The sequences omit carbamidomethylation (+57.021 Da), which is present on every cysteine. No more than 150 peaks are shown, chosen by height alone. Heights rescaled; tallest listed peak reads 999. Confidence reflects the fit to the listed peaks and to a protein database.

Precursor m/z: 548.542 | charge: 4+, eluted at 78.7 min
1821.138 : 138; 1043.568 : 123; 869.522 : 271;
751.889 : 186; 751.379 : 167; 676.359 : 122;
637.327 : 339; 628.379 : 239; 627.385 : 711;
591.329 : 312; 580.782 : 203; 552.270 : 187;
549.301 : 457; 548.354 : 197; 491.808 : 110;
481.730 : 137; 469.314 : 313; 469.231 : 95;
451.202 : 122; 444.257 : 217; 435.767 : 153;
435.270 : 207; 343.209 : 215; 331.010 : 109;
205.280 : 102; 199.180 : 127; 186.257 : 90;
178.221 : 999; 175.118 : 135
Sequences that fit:
#1 HMK(gg)HENVIGLLDVFTPAR (0.90)
Mods: a diglycine remnant of ubiquitin on K3; Molecular formula: C97H155N29O27S; Intensity explained: 26%; Bond coverage: 8 of 17; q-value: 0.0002; Protein match: Mitogen-activated protein kinase 14 (MAPK14, Q16539); Residues whose order the peaks leave open: H1-I8, L11-D12, P16-A17
Fragment matches: 175.118 is y1 | 343.209 is y3 | 444.257 is y4 | 552.270 is b8^2+ | 580.782 is b9^2+ | 591.329 is y5 | 637.327 is b10^2+ | 751.379 is b12^2+

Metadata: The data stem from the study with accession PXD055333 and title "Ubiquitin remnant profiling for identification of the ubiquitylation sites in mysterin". The sample was taken from Homo sapiens. Cleaved with trypsin. These are HCD spectra acquired on Orbitrap Fusion Lumos.